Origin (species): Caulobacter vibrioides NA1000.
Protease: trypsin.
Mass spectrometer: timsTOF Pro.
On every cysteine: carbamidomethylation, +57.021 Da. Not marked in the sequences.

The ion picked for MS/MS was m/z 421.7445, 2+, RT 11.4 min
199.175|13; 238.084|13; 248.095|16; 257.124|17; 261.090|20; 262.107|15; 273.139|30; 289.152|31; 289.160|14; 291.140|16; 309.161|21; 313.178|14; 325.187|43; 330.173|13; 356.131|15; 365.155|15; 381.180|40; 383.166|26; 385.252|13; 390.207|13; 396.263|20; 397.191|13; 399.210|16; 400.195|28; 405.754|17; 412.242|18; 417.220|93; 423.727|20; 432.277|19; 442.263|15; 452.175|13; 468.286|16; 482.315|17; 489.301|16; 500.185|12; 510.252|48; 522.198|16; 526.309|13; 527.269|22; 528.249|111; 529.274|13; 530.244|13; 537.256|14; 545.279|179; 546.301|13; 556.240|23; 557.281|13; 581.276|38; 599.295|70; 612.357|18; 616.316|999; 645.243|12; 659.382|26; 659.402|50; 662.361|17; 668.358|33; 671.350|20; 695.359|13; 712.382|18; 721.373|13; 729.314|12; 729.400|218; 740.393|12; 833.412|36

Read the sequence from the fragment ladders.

Neutral mass 841.474 Da (precursor m/z 421.7445, 2+).

y ladder (C-terminus first), start = water + proton (19.018):
y2 289.160: +270.142 = a gap that fits N + R (order open)
y3 417.220: +128.060 = Q
y4 545.279: +128.059 = Q
y5 616.316: +71.037 = A
y6 729.400: +113.084 = L/I
Last y ion to MH+: 113.08 = L/I

The steps fix LLAQQ[270.142], where a mass stands for residues that they leave open. Mass does not tell L from I, so L stands for either.

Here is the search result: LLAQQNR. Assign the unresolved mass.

NR accounts for the 270.142 gap (calc. 270.144).
Calculated mass 841.477 Da; observed 841.474 Da.

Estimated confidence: 99%
Annotation: {"y5": 616.316, "y6": 729.400, "y4": 545.279, "y4-NH3": 528.249, "y3": 417.220, "y4++": 273.139, "y3-NH3": 400.195, "y4-H2O": 527.269, "QQ internal": 257.124, "y3-H2O": 399.210, "y2": 289.160}